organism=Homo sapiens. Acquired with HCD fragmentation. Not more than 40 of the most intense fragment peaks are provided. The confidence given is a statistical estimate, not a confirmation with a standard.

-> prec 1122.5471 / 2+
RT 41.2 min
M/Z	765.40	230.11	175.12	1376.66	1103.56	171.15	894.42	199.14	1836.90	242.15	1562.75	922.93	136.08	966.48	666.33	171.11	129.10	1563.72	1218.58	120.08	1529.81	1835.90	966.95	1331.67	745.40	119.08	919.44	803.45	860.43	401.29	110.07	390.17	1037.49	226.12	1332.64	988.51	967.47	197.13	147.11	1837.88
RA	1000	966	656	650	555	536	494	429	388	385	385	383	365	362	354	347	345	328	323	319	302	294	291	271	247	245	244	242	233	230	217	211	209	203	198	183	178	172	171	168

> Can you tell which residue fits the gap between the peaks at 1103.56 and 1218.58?
The residue matching the gap of 115.02 is aspartate (D), residue mass 115.03.

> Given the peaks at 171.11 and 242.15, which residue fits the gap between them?
A difference of 71.04 is observed; it matches alanine (A), residue mass 71.04.

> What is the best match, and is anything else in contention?
VAAASGPGAWGTDHYC[+57.0215]LELLR
Probability: 99%

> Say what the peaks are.
y(1) = 175.12; y(3) = 401.29; y(6) = 803.45; y(8) = 1103.56; y(9) = 1218.58; y(11) = 1376.66; y(12) = 1562.75; y(15)^2+ = 894.42; y(16)^2+ = 922.93; y(19)^2+ = 1037.49; b(2) = 171.11; b(3) = 242.15; int PGA = 226.12; int AAS = 230.11; imm H = 110.07; imm Y = 136.08

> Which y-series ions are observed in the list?
y1, y3, y6, y8, y9, y11, y12, y15, y16 and y19.

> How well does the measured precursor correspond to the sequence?
Computed m/z 1122.5469, giving +0.1 ppm error.

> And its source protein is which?
NADH dehydrogenase (ubiquinone) complex I, assembly factor 6 (NDUFAF6, Q330K2), residues 46 to 66.